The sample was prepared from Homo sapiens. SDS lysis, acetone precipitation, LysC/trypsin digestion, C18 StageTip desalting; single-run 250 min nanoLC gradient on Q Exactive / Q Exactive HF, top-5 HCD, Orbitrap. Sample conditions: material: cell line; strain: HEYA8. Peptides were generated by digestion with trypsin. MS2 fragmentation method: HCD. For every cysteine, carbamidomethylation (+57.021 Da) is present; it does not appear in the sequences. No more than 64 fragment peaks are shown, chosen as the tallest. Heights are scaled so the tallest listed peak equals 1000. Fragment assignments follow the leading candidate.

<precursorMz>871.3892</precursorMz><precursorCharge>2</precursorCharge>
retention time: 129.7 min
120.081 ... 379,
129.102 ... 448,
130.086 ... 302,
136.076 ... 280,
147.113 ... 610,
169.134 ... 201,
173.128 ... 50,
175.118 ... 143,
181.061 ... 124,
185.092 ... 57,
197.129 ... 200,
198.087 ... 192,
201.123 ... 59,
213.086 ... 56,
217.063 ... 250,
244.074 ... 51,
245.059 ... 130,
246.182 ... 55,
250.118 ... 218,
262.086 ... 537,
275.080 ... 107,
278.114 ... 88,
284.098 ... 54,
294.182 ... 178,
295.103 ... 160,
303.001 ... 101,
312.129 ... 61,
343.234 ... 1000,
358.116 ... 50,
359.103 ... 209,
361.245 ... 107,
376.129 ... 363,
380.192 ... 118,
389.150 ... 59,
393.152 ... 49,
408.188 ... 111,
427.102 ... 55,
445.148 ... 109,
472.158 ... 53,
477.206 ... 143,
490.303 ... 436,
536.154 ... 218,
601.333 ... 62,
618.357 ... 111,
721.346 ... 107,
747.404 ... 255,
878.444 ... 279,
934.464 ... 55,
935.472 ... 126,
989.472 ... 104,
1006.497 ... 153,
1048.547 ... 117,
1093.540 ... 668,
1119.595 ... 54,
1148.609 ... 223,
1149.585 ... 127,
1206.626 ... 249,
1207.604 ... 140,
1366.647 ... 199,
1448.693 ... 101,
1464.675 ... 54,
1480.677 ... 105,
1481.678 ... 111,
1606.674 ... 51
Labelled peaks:
  147.11 y1
  246.18 y2
  343.23 y3
  490.30 y4
  618.36 y5
  747.40 y6
  878.44 y7
  1006.50 y8
  1093.54 y9
  1206.63 y10
  1366.65 y11
  1480.68 y12
  262.09 b2
  376.13 b3
  536.15 b4
  129.10 y1-H2O
  130.09 y1-NH3
  601.33 y5-NH3
  989.47 y8-NH3
  198.09 b2-CH4SO
  244.07 b2-H2O
  245.06 b2-NH3
  312.13 b3-CH4SO
  358.12 b3-H2O
  359.10 b3-NH3
  472.16 b4-CH4SO
  169.13 internal PV-CO
  173.13 internal LS-CO
  197.13 internal PV
  201.12 internal LS
  275.08 internal NC
  389.15 internal QME
  120.08 imm. F
  1481.68 y12 isotope
Best match: M[Oxidation]NNCLSQMEQFPVK
Confidence: 99%
Alternative assignments: -
Molecular formula: C72H116N20O24S3
Calculated monoisotopic mass: 1740.7633 Da
Mass error: +0.3 ppm
Explained intensity: 69%
Measured neutral mass: 1740.764 Da